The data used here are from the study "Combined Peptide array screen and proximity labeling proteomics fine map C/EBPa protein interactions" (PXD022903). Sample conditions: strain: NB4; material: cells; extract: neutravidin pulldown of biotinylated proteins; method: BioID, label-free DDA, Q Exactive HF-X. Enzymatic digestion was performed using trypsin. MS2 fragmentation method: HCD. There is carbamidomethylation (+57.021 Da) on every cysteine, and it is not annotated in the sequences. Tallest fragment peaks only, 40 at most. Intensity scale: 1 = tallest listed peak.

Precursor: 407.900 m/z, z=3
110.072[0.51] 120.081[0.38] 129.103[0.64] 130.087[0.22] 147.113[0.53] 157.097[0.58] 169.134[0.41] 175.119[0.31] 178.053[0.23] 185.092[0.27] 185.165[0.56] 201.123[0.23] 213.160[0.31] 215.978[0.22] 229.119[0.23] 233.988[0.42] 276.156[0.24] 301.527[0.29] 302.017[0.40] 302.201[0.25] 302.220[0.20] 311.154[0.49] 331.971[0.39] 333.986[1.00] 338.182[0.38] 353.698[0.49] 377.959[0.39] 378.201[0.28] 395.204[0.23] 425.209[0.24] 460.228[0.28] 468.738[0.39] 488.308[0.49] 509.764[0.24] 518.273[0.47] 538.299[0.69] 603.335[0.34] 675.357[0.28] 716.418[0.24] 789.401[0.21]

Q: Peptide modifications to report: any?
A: None.

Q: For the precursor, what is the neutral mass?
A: Applying (m/z − 1.00728) × 3 yields 1220.678 Da.

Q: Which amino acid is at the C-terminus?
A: Lysine, i.e. K.

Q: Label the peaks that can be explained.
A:
y1 +K	147.113
y4 +DII	488.308
b3 +HKE	395.204
b5(2+) +EP	311.154
b7(2+) +ID	425.209
y1-H2O	129.103
y1-NH3	130.087
imm(H)	110.072

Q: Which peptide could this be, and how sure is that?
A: HKEEPIDIIK
How sure: 0.98

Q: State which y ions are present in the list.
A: y1 and y4.

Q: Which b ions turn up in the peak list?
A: b3, b5 and b7.